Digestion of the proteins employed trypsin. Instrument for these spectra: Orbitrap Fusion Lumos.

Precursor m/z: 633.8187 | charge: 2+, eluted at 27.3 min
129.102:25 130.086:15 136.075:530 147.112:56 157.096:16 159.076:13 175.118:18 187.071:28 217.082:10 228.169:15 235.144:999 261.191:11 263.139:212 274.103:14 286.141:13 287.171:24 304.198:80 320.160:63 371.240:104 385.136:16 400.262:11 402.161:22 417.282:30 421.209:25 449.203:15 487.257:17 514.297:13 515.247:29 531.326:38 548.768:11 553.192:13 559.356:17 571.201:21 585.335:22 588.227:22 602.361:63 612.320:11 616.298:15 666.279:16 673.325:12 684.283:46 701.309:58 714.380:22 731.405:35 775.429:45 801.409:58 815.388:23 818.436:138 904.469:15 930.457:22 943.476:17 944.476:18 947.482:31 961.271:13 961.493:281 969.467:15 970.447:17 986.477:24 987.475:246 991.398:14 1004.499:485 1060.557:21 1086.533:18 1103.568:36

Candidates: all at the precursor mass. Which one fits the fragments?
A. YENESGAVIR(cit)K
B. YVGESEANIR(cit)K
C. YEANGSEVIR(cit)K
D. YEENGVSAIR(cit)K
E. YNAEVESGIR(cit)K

The answer is B.

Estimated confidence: 0.90
Peak annotations:
m/z 235.144: a2
m/z 136.075: Y immonium
m/z 1004.499: y9
m/z 987.475: y9-NH3
m/z 263.139: b2
m/z 818.436: y7
m/z 304.198: y2
m/z 320.160: b3
m/z 602.361: y5
m/z 801.409: y7-NH3
m/z 147.112: y1
m/z 531.326: y4
m/z 1103.568: y10
m/z 731.405: y6
m/z 947.482: y8
m/z 417.282: y3
m/z 187.071: internal-GE
m/z 129.102: y1-H2O
m/z 421.209: a4
m/z 287.171: y2-NH3
m/z 930.457: y8-NH3
m/z 714.380: y6-NH3
m/z 585.335: y5-NH3
m/z 402.161: internal-SEAN
m/z 1086.533: y10-NH3
m/z 157.096: internal-VG
m/z 449.203: b4
m/z 130.086: y1-NH3
m/z 274.103: internal-GES
m/z 514.297: y4-NH3
m/z 159.076: internal-GE-CO
m/z 286.141: internal-VGE
m/z 217.082: internal-ES